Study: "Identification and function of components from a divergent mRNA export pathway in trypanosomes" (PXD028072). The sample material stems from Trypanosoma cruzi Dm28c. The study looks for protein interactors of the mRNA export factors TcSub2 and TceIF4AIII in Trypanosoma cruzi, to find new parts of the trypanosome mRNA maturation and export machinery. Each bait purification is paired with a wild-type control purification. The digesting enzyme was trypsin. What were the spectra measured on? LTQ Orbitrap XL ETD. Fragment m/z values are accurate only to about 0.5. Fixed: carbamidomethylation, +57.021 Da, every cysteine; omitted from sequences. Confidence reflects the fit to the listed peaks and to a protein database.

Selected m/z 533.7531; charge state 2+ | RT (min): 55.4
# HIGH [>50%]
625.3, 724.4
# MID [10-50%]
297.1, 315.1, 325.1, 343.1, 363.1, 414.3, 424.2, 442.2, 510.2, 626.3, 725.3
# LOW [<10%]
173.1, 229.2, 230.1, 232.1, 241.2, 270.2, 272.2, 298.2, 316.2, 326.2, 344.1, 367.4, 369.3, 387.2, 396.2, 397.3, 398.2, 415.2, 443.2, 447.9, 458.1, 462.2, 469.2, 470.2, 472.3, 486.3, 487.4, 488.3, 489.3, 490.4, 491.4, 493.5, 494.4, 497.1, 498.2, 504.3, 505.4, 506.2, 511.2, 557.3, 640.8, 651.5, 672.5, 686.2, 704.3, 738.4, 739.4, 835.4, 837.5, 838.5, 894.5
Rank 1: GDGLVDFMGR
Posterior probability: 99%
Could also be: none in contention
Modified residues: none | Elemental formula: C45H71N13O15S | Monoisotopic mass: 1065.4913 Da | Mass error: +0.3 ppm | Share of listed intensity explained: 74% | Backbone bonds with an ion: 7 of 9 | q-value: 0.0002
Fragment matches: 232.1 is y2 | 510.2 is y4 | 625.3 is y5 | 724.4 is y6 | 837.5 is y7 | 894.5 is y8 | 173.1 is b2 | 230.1 is b3 | 343.1 is b4 | 442.2 is b5 | 557.3 is b6 | 704.3 is b7 | 835.4 is b8 | 325.1 is b4-H2O | 424.2 is b5-H2O | 315.1 is a4 | 414.3 is a5 | 363.1 is y3 or y6^2 | 443.2 is b5 iso1 | 511.2 is y4 iso1 | 626.3 is y5 iso1 | 725.3 is y6 iso1 | 838.5 is y7 iso1